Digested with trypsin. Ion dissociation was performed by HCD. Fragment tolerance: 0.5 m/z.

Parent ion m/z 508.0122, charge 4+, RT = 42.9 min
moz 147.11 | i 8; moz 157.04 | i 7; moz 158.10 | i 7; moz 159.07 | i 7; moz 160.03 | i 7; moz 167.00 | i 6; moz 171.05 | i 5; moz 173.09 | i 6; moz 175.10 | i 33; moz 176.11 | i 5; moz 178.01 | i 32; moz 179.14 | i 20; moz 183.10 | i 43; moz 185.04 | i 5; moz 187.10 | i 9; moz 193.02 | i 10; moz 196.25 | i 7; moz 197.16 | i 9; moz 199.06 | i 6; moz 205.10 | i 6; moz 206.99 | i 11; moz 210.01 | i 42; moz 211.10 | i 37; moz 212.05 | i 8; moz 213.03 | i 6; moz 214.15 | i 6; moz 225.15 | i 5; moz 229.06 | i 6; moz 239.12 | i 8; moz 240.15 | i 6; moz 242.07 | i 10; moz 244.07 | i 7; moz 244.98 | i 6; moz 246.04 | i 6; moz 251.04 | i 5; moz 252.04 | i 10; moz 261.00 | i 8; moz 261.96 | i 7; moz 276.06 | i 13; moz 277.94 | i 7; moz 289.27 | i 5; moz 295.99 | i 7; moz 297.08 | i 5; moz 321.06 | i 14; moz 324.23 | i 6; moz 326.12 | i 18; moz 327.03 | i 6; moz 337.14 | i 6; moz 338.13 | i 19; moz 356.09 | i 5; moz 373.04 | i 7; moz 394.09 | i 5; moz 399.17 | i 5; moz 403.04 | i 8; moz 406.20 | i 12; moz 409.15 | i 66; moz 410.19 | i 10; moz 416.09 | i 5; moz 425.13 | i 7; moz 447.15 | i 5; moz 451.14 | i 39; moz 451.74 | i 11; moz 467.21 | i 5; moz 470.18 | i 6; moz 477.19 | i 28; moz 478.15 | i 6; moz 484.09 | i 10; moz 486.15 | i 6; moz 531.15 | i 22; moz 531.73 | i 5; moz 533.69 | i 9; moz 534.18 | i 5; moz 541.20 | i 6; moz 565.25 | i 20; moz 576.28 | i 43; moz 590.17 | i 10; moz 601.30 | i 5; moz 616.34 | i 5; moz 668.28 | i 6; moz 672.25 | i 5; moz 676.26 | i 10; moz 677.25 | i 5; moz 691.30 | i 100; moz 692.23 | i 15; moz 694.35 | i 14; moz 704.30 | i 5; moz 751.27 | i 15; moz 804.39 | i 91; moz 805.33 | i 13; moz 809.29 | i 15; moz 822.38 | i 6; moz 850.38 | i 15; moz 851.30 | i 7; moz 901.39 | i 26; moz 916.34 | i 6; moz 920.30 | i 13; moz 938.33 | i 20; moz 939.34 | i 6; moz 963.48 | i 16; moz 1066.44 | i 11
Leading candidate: KLSSDYGVLKEDEGVAYR, probability 99%
PTMs: none
Calculated mass: 2028.0164 Da
Precursor mass error: +1.6 ppm
Intensity explained: 28%
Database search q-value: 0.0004
Observed mass: 2028.020 Da
Assigned peaks: y(1)-H2O (157.04), y(1) (175.10), b(2)-NH3 (225.15), b(2) (242.07), y(2)-NH3 (321.06), y(2) (338.13), b(4)-NH3 (399.17), y(3) (409.15), y(3) isotope (410.19), b(5) (531.15), y(9)++ (533.69), y(5) (565.25), y(10)++ (590.17), b(6)-H2O or y(6)-H2O (676.26), y(6) or b(6) (694.35), b(7) (751.27), y(7) (809.29), b(8) (850.38), b(8) isotope (851.30), y(8)-H2O (920.30), y(8) (938.33), y(8) isotope (939.34), b(9) (963.48), y(9) (1066.44)